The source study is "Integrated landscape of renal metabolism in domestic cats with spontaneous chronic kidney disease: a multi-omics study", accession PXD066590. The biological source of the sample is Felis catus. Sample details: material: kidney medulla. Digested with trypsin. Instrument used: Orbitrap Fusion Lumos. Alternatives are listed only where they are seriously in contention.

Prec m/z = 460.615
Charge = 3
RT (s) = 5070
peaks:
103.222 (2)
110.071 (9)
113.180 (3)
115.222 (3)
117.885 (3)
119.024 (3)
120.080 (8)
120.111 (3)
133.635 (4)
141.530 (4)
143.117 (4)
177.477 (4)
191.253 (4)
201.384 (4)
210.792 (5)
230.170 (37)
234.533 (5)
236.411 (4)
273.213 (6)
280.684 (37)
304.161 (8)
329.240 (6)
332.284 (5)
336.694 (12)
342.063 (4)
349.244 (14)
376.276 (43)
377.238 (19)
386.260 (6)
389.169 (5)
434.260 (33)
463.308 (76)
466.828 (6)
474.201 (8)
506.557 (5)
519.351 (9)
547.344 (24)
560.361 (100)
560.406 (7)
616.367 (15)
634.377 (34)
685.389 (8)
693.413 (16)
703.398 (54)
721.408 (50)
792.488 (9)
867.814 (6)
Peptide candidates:
- [TMT6plex]-FGISSVPSK[TMT6plex], probability 0.99
Formula: C58[13C]8H108N12[15N]2O17; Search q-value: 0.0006; Protein match: SAP domain-containing protein (SARNP, A0ABI7ZEJ0); Residues: 127-135; Observed mass: 1378.823 Da; Residues the ladder does not order: none
Fragment matches: imm(F) = 120.080 | intact tag = 230.170 | y3^2+ = 280.684 | a1 = 349.244 | y1 = 376.276 | b1 = 377.238 | b2 = 434.260 | y2 = 463.308 | a3 = 519.351 | b3 = 547.344 | y3 = 560.361 | b4-18 = 616.367 | b4 = 634.377 | a5 = 693.413 | b5-18 = 703.398 | b5 = 721.408